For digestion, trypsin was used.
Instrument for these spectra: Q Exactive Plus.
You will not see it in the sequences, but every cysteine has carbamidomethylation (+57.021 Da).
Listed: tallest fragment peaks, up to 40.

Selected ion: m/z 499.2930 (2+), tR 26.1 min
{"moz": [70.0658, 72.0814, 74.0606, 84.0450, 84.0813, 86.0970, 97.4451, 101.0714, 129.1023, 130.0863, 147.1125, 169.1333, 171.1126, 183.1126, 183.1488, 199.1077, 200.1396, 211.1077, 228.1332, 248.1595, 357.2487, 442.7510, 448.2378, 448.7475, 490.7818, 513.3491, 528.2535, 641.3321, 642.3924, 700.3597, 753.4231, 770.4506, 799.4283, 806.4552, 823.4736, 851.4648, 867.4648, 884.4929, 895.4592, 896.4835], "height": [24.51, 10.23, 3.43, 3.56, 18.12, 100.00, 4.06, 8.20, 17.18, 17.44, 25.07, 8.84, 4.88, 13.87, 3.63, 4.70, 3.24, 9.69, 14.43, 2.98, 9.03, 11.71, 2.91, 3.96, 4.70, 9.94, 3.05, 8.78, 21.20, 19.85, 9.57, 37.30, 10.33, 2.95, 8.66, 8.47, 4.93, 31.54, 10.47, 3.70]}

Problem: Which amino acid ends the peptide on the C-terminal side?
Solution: Lysine, i.e. K.

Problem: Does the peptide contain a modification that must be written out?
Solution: No, nothing to report.

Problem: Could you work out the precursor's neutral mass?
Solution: It comes to 996.571 Da, via (m/z − 1.00728) × 2.

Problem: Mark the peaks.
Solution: 147.1125 is y1 | 357.2487 is y3 | 513.3491 is y4 | 642.3924 is y5 | 770.4506 is y6 | 884.4929 is y7 | 442.7510 is y7(2+) | 228.1332 is b2 | 641.3321 is b5 | 851.4648 is b7 | 129.1023 is y1-H2O | 130.0863 is y1-NH3 | 753.4231 is y6-NH3 | 867.4648 is y7-NH3 | 211.1077 is b2-NH3 | 200.1396 is a2 | 823.4736 is a7 | 490.7818 is precursor-NH3(2+) | 528.2535 is int. NQER | 70.0658 is Imm-P | 84.0450 is Imm-E-H2O | 84.0813 is Imm-K-NH3 | 86.0970 is Imm-L/I | 101.0714 is Imm-Q

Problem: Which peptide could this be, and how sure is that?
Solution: LNQERPIK (0.99)

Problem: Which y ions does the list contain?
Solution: y1, y3, y4, y5, y6 and y7.

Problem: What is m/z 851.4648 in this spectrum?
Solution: The signal at m/z 851.4648 corresponds to b7, namely the first 7 residues (LNQERPI), charge 1+.

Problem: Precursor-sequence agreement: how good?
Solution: Calculation gives m/z 499.2931, hence an error of -0.2 ppm.

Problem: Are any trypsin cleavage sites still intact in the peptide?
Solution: No.